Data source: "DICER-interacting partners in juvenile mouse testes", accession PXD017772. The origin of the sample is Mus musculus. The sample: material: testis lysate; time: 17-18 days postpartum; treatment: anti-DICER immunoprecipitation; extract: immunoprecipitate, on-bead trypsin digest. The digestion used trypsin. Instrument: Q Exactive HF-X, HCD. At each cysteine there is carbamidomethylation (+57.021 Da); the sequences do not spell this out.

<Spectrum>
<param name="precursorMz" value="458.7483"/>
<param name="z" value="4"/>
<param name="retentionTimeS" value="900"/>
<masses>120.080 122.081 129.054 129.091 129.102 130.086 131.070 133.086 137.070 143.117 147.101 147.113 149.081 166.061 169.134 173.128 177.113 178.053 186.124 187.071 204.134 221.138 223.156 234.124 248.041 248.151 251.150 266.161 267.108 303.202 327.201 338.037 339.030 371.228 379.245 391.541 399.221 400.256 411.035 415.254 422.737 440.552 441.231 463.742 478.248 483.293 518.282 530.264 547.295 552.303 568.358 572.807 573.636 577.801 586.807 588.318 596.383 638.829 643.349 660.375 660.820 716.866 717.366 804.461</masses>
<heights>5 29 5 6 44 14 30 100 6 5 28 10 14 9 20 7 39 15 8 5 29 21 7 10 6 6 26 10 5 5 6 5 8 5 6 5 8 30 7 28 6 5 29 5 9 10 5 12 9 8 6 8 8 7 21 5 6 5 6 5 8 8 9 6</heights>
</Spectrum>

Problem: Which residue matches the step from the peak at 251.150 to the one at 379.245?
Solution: Delta = 128.095; match: lysine (K) (residue mass 128.095).

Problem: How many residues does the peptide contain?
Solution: Residues: 16.

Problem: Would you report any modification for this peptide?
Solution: Yes. To be listed: oxidation on M12.

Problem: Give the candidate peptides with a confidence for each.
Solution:
1. LHKIGELDEHLM(+15.99)PVGK: 99%

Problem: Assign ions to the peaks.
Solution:
y1 +K 147.113
y2 +G 204.134
y3 +V 303.202
y4 +P 400.256
y5 +M(+15.99) 547.295
y6 +L 660.375
y7^2+ +H 399.221
y8^2+ +E 463.742
y10^2+ +LD 577.801
y15^3+ 573.636
b2 +LH 251.150
b3 +K 379.245
b9^2+ 518.282
b10^2+ +H 586.807
b10^3+ 391.541
b11^2+ +L 643.349
b12^2+ +M(+15.99) 716.866
b12^3+ 478.248
y1-H2O 129.102
y1-NH3 130.086
y2-H2O 186.124
y5-CH4SO 483.293
y5-NH3 530.264
a2 223.156
b12^2+ M+1 717.366

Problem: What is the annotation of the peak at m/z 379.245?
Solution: Ion b3 is the peak at m/z 379.245: the first 3 residues (LHK), charge 1+.